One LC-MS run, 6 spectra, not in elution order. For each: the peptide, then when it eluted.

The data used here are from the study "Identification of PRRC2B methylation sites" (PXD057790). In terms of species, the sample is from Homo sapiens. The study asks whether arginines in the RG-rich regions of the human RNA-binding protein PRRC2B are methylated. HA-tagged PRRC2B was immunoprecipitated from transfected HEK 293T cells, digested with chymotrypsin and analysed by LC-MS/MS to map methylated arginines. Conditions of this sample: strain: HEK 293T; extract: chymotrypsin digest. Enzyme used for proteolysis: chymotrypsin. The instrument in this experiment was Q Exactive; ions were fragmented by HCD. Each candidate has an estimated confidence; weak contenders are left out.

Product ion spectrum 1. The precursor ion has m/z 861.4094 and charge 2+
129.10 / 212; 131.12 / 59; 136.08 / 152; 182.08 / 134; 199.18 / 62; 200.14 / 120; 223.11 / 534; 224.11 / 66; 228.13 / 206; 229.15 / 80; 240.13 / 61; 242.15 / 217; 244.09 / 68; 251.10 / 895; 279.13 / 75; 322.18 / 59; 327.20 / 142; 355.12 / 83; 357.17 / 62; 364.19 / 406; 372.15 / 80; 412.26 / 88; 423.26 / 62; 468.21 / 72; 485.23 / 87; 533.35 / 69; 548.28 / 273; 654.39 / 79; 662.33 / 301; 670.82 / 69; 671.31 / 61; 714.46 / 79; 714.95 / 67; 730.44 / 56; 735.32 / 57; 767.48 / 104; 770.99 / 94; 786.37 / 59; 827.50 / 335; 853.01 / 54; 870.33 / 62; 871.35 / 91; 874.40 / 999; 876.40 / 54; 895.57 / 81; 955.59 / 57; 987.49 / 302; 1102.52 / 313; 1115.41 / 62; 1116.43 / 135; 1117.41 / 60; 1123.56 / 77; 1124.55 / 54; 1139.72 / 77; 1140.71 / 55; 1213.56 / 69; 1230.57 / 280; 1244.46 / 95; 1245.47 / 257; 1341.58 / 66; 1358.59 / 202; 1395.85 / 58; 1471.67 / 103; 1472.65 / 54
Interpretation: SYLQQDLPDNPERF
Estimated confidence: 99%
Other candidates: -
Fragment matches:
129.10 / 212 "?"; 131.12 / 59 "?"; 136.08 / 152 "immonium Y"; 182.08 / 134 "?"; 199.18 / 62 "?"; 200.14 / 120 "?"; 223.11 / 534 "a2"; 224.11 / 66 "?"; 228.13 / 206 "?"; 229.15 / 80 "?"; 240.13 / 61 "?"; 242.15 / 217 "int. LQ"; 244.09 / 68 "int. QD"; 251.10 / 895 "b2"; 279.13 / 75 "?"; 322.18 / 59 "y2"; 327.20 / 142 "?"; 355.12 / 83 "?"; 357.17 / 62 "?"; 364.19 / 406 "b3"; 372.15 / 80 "int. QQD"; 412.26 / 88 "?"; 423.26 / 62 "?"; 468.21 / 72 "?"; 485.23 / 87 "int. LQQD"; 533.35 / 69 "?"; 548.28 / 273 "y4"; 654.39 / 79 "?"; 662.33 / 301 "y5"; 670.82 / 69 "y11-H2O++"; 671.31 / 61 "y11-NH3++"; 714.46 / 79 "?"; 714.95 / 67 "?"; 730.44 / 56 "?"; 735.32 / 57 "b6"; 767.48 / 104 "?"; 770.99 / 94 "?"; 786.37 / 59 "?"; 827.50 / 335 "?"; 853.01 / 54 "?"; 870.33 / 62 "?"; 871.35 / 91 "?"; 874.40 / 999 "y7"; 876.40 / 54 "?"; 895.57 / 81 "?"; 955.59 / 57 "?"; 987.49 / 302 "y8"; 1102.52 / 313 "y9"; 1115.41 / 62 "?"; 1116.43 / 135 "?"; 1117.41 / 60 "?"; 1123.56 / 77 "?"; 1124.55 / 54 "?"; 1139.72 / 77 "?"; 1140.71 / 55 "?"; 1213.56 / 69 "?"; 1230.57 / 280 "y10"; 1244.46 / 95 "?"; 1245.47 / 257 "?"; 1341.58 / 66 "?"; 1358.59 / 202 "?"; 1395.85 / 58 "?"; 1471.67 / 103 "?"; 1472.65 / 54 "?"
Elution time: 44.3 minutes

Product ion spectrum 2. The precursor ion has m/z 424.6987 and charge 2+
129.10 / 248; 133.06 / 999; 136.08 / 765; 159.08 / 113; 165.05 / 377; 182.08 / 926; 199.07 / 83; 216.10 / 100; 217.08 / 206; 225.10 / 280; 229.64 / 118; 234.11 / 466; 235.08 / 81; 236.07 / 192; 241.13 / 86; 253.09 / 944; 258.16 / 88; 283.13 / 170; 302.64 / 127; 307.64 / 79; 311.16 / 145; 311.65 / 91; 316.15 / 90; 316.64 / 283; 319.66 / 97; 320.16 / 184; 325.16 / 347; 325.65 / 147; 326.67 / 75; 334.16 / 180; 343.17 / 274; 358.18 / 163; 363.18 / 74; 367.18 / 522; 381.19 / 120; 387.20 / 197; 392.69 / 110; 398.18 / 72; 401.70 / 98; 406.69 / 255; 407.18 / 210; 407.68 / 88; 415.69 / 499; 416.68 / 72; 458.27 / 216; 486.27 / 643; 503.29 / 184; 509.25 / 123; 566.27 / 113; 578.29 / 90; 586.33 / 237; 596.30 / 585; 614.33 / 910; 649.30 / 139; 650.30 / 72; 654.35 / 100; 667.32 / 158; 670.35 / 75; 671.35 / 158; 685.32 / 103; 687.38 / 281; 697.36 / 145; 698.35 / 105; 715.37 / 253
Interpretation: DHKQGTY
Estimated confidence: 99%
Other candidates: -
Fragment matches:
129.10 / 248 "?"; 133.06 / 999 "?"; 136.08 / 765 "immonium Y"; 159.08 / 113 "int. GT"; 165.05 / 377 "?"; 182.08 / 926 "y1"; 199.07 / 83 "?"; 216.10 / 100 "?"; 217.08 / 206 "?"; 225.10 / 280 "a2"; 229.64 / 118 "?"; 234.11 / 466 "?"; 235.08 / 81 "b2-H2O"; 236.07 / 192 "?"; 241.13 / 86 "?"; 253.09 / 944 "b2"; 258.16 / 88 "?"; 283.13 / 170 "y2"; 302.64 / 127 "?"; 307.64 / 79 "?"; 311.16 / 145 "?"; 311.65 / 91 "?"; 316.15 / 90 "?"; 316.64 / 283 "?"; 319.66 / 97 "?"; 320.16 / 184 "?"; 325.16 / 347 "b6-H2O++"; 325.65 / 147 "b6-NH3++"; 326.67 / 75 "?"; 334.16 / 180 "b6++"; 343.17 / 274 "?"; 358.18 / 163 "y6-H2O++"; 363.18 / 74 "b3-H2O"; 367.18 / 522 "y6++"; 381.19 / 120 "b3"; 387.20 / 197 "?"; 392.69 / 110 "?"; 398.18 / 72 "?"; 401.70 / 98 "?"; 406.69 / 255 "?"; 407.18 / 210 "?"; 407.68 / 88 "?"; 415.69 / 499 "prec-H2O++"; 416.68 / 72 "?"; 458.27 / 216 "?"; 486.27 / 643 "?"; 503.29 / 184 "?"; 509.25 / 123 "b4"; 566.27 / 113 "b5"; 578.29 / 90 "?"; 586.33 / 237 "?"; 596.30 / 585 "y5"; 614.33 / 910 "?"; 649.30 / 139 "b6-H2O"; 650.30 / 72 "b6-NH3"; 654.35 / 100 "?"; 667.32 / 158 "b6"; 670.35 / 75 "?"; 671.35 / 158 "?"; 685.32 / 103 "?"; 687.38 / 281 "?"; 697.36 / 145 "?"; 698.35 / 105 "?"; 715.37 / 253 "?"
Elution time: 17.1 minutes

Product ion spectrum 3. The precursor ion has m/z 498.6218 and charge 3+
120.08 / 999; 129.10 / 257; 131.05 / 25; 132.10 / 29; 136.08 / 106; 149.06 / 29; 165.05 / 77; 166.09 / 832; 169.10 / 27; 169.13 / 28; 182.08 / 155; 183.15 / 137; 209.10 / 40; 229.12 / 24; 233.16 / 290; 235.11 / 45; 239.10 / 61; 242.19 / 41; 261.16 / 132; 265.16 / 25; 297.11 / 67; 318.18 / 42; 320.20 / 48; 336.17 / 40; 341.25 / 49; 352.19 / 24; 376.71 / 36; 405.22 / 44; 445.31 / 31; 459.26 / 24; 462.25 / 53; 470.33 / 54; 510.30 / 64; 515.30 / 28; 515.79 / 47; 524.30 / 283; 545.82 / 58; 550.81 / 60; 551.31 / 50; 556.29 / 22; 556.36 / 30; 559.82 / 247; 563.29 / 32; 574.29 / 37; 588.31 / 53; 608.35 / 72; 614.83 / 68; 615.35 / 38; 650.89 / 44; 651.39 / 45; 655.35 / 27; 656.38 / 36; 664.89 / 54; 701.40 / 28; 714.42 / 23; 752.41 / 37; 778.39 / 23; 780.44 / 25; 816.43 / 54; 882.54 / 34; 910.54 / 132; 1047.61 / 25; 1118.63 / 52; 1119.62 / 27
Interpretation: KLVSQTGPVHAPIF
Estimated confidence: 99%
Other candidates: -
Fragment matches:
120.08 / 999 "immonium F"; 129.10 / 257 "?"; 131.05 / 25 "?"; 132.10 / 29 "?"; 136.08 / 106 "?"; 149.06 / 29 "?"; 165.05 / 77 "?"; 166.09 / 832 "y1"; 169.10 / 27 "int. AP"; 169.13 / 28 "?"; 182.08 / 155 "?"; 183.15 / 137 "?"; 209.10 / 40 "int. HA"; 229.12 / 24 "?"; 233.16 / 290 "?"; 235.11 / 45 "?"; 239.10 / 61 "?"; 242.19 / 41 "b2"; 261.16 / 132 "y2-H2O"; 265.16 / 25 "?"; 297.11 / 67 "?"; 318.18 / 42 "?"; 320.20 / 48 "b6-H2O++"; 336.17 / 40 "?"; 341.25 / 49 "b3"; 352.19 / 24 "?"; 376.71 / 36 "?"; 405.22 / 44 "int. PVHA"; 445.31 / 31 "?"; 459.26 / 24 "?"; 462.25 / 53 "?"; 470.33 / 54 "?"; 510.30 / 64 "?"; 515.30 / 28 "b10-H2O++"; 515.79 / 47 "b10-NH3++"; 524.30 / 283 "b10++"; 545.82 / 58 "?"; 550.81 / 60 "b11-H2O++"; 551.31 / 50 "b11-NH3++"; 556.29 / 22 "?"; 556.36 / 30 "?"; 559.82 / 247 "b11++"; 563.29 / 32 "?"; 574.29 / 37 "?"; 588.31 / 53 "?"; 608.35 / 72 "b12++"; 614.83 / 68 "?"; 615.35 / 38 "?"; 650.89 / 44 "?"; 651.39 / 45 "?"; 655.35 / 27 "?"; 656.38 / 36 "b13-NH3++"; 664.89 / 54 "b13++"; 701.40 / 28 "?"; 714.42 / 23 "b7"; 752.41 / 37 "?"; 778.39 / 23 "?"; 780.44 / 25 "y7"; 816.43 / 54 "?"; 882.54 / 34 "a9"; 910.54 / 132 "b9"; 1047.61 / 25 "?"; 1118.63 / 52 "b11"; 1119.62 / 27 "?"
Elution time: 41.7 minutes

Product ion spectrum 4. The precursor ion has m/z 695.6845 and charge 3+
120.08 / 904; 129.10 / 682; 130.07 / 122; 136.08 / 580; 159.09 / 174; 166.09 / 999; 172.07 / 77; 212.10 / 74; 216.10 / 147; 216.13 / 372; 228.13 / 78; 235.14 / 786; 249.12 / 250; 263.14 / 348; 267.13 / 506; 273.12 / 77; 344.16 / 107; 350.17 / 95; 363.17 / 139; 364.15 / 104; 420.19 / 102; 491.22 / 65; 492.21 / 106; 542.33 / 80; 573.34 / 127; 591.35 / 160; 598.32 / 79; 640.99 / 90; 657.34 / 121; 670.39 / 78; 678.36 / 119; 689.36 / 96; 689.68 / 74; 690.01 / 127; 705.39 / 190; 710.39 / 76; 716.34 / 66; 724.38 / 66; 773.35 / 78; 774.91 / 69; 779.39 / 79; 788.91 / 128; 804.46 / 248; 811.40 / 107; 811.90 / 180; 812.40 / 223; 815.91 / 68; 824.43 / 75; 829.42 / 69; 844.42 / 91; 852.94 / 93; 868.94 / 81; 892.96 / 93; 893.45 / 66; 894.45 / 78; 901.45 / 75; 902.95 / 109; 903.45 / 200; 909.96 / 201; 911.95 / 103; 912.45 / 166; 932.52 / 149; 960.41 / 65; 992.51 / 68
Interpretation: VYSKLNVQKSNWEAGNTF
Estimated confidence: 99%
Other candidates: -
Fragment matches:
120.08 / 904 "immonium F"; 129.10 / 682 "?"; 130.07 / 122 "?"; 136.08 / 580 "immonium Y"; 159.09 / 174 "immonium W"; 166.09 / 999 "y1"; 172.07 / 77 "int. GN"; 212.10 / 74 "?"; 216.10 / 147 "int. NT"; 216.13 / 372 "int. SK"; 228.13 / 78 "int. LN"; 235.14 / 786 "a2"; 249.12 / 250 "y2-H2O"; 263.14 / 348 "b2"; 267.13 / 506 "y2"; 273.12 / 77 "int. GNT"; 344.16 / 107 "int. AGNT"; 350.17 / 95 "b3"; 363.17 / 139 "y3-H2O"; 364.15 / 104 "y3-NH3"; 420.19 / 102 "y4-H2O"; 491.22 / 65 "y5-H2O"; 492.21 / 106 "y5-NH3"; 542.33 / 80 "?"; 573.34 / 127 "b5-H2O"; 591.35 / 160 "b5"; 598.32 / 79 "?"; 640.99 / 90 "?"; 657.34 / 121 "?"; 670.39 / 78 "?"; 678.36 / 119 "?"; 689.36 / 96 "?"; 689.68 / 74 "prec-H2O+++"; 690.01 / 127 "prec-NH3+++"; 705.39 / 190 "b6"; 710.39 / 76 "?"; 716.34 / 66 "?"; 724.38 / 66 "b12++"; 773.35 / 78 "?"; 774.91 / 69 "?"; 779.39 / 79 "?"; 788.91 / 128 "b13++"; 804.46 / 248 "b7"; 811.40 / 107 "?"; 811.90 / 180 "?"; 812.40 / 223 "?"; 815.91 / 68 "b14-NH3++"; 824.43 / 75 "b14++"; 829.42 / 69 "?"; 844.42 / 91 "b15-NH3++"; 852.94 / 93 "b15++"; 868.94 / 81 "?"; 892.96 / 93 "?"; 893.45 / 66 "?"; 894.45 / 78 "?"; 901.45 / 75 "b16-NH3++"; 902.95 / 109 "y16-H2O++"; 903.45 / 200 "y16-NH3++"; 909.96 / 201 "b16++"; 911.95 / 103 "y16++"; 912.45 / 166 "y16++ 13C"; 932.52 / 149 "b8"; 960.41 / 65 "?"; 992.51 / 68 "?"
Elution time: 38.7 minutes

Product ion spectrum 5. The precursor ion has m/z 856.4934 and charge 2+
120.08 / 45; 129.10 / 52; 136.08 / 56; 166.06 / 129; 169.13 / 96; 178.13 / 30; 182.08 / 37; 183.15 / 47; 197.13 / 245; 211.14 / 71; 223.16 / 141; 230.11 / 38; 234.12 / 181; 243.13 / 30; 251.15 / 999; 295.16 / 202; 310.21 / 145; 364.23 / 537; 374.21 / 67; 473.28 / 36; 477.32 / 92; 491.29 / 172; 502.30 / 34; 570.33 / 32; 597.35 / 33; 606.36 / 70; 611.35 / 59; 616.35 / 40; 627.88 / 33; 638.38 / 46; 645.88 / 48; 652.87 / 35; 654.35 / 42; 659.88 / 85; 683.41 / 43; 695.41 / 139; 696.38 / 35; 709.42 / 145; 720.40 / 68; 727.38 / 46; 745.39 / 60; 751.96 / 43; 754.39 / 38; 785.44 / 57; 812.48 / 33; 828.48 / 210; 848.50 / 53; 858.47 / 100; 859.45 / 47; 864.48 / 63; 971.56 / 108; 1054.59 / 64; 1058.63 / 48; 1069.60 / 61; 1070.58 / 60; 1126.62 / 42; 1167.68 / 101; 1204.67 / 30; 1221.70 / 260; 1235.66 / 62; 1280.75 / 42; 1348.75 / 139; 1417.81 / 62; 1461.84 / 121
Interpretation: LHIIENKPLYPVIY
Estimated confidence: 99%
Other candidates: -
Fragment matches:
120.08 / 45 "?"; 129.10 / 52 "?"; 136.08 / 56 "immonium Y"; 166.06 / 129 "?"; 169.13 / 96 "int. PV-CO"; 178.13 / 30 "?"; 182.08 / 37 "y1"; 183.15 / 47 "int. PL-CO"; 197.13 / 245 "int. PV"; 211.14 / 71 "int. PL"; 223.16 / 141 "a2"; 230.11 / 38 "?"; 234.12 / 181 "?"; 243.13 / 30 "int. IE"; 251.15 / 999 "b2"; 295.16 / 202 "y2"; 310.21 / 145 "int. PVI"; 364.23 / 537 "b3"; 374.21 / 67 "int. PLY"; 473.28 / 36 "b8++"; 477.32 / 92 "b4"; 491.29 / 172 "y4"; 502.30 / 34 "int. KPLY"; 570.33 / 32 "int. PLYPV"; 597.35 / 33 "?"; 606.36 / 70 "b5"; 611.35 / 59 "b10++"; 616.35 / 40 "?"; 627.88 / 33 "?"; 638.38 / 46 "?"; 645.88 / 48 "?"; 652.87 / 35 "?"; 654.35 / 42 "y5"; 659.88 / 85 "b11++"; 683.41 / 43 "int. PLYPVI"; 695.41 / 139 "?"; 696.38 / 35 "?"; 709.42 / 145 "b12++"; 720.40 / 68 "b6"; 727.38 / 46 "?"; 745.39 / 60 "?"; 751.96 / 43 "?"; 754.39 / 38 "?"; 785.44 / 57 "?"; 812.48 / 33 "?"; 828.48 / 210 "?"; 848.50 / 53 "b7"; 858.47 / 100 "?"; 859.45 / 47 "?"; 864.48 / 63 "y7"; 971.56 / 108 "?"; 1054.59 / 64 "?"; 1058.63 / 48 "b9"; 1069.60 / 61 "?"; 1070.58 / 60 "?"; 1126.62 / 42 "?"; 1167.68 / 101 "?"; 1204.67 / 30 "b10-NH3"; 1221.70 / 260 "b10"; 1235.66 / 62 "y10"; 1280.75 / 42 "?"; 1348.75 / 139 "y11"; 1417.81 / 62 "b12"; 1461.84 / 121 "y12"
Elution time: 48.7 minutes

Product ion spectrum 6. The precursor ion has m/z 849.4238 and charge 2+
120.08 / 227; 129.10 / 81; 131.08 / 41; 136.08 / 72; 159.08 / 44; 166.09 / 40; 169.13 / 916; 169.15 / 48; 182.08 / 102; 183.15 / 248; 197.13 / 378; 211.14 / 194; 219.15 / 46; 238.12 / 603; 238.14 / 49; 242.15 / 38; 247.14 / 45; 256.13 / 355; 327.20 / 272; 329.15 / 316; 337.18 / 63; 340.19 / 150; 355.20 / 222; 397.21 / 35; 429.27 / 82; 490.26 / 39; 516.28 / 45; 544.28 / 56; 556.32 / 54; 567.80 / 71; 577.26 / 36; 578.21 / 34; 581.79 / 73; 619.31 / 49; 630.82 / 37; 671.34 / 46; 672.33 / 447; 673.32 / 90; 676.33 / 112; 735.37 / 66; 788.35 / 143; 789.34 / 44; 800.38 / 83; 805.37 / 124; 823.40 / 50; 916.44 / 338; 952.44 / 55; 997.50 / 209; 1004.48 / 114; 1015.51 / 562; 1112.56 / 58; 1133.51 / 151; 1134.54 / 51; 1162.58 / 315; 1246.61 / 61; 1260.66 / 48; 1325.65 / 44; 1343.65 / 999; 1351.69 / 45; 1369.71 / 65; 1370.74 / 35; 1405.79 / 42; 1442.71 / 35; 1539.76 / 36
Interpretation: GTPVPLEGFEDKVFY
Estimated confidence: 99%
Other candidates: -
Fragment matches:
120.08 / 227 "immonium F"; 129.10 / 81 "?"; 131.08 / 41 "a2"; 136.08 / 72 "immonium Y"; 159.08 / 44 "b2"; 166.09 / 40 "?"; 169.13 / 916 "int. PV-CO"; 169.15 / 48 "?"; 182.08 / 102 "y1"; 183.15 / 248 "int. PL-CO"; 197.13 / 378 "int. PV"; 211.14 / 194 "int. PL"; 219.15 / 46 "int. VF-CO"; 238.12 / 603 "b3-H2O"; 238.14 / 49 "?"; 242.15 / 38 "?"; 247.14 / 45 "int. VF"; 256.13 / 355 "b3"; 327.20 / 272 "a4"; 329.15 / 316 "y2"; 337.18 / 63 "b4-H2O"; 340.19 / 150 "int. PLE"; 355.20 / 222 "b4"; 397.21 / 35 "int. PLEG"; 429.27 / 82 "?"; 490.26 / 39 "int. DKVF"; 516.28 / 45 "?"; 544.28 / 56 "int. PLEGF"; 556.32 / 54 "y4"; 567.80 / 71 "?"; 577.26 / 36 "?"; 578.21 / 34 "?"; 581.79 / 73 "?"; 619.31 / 49 "?"; 630.82 / 37 "?"; 671.34 / 46 "y5"; 672.33 / 447 "y11++"; 673.32 / 90 "int. PLEGFE"; 676.33 / 112 "?"; 735.37 / 66 "?"; 788.35 / 143 "?"; 789.34 / 44 "?"; 800.38 / 83 "y6"; 805.37 / 124 "?"; 823.40 / 50 "?"; 916.44 / 338 "?"; 952.44 / 55 "?"; 997.50 / 209 "?"; 1004.48 / 114 "y8"; 1015.51 / 562 "?"; 1112.56 / 58 "?"; 1133.51 / 151 "y9"; 1134.54 / 51 "?"; 1162.58 / 315 "?"; 1246.61 / 61 "y10"; 1260.66 / 48 "?"; 1325.65 / 44 "y11-H2O"; 1343.65 / 999 "y11"; 1351.69 / 45 "b13-H2O"; 1369.71 / 65 "b13"; 1370.74 / 35 "?"; 1405.79 / 42 "?"; 1442.71 / 35 "y12"; 1539.76 / 36 "y13"
Elution time: 56.2 minutes